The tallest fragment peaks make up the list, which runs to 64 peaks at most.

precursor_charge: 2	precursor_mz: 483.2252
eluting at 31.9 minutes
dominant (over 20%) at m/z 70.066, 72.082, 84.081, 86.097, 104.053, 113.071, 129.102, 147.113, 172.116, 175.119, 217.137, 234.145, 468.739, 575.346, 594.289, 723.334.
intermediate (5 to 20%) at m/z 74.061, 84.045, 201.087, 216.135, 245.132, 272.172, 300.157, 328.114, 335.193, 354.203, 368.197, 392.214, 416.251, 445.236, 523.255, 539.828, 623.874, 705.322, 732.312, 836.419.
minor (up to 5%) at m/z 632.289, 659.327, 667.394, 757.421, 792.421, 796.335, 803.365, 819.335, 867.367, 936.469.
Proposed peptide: unknown
Observed mass: 964.436 Da

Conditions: Sample origin: Mus musculus. Conditions of this sample: material: nuclear extract; extract: GFP-trap immunoprecipitate. The peptides result from digestion with trypsin. Fragmentation by HCD; spectra measured on Q Exactive HF-X.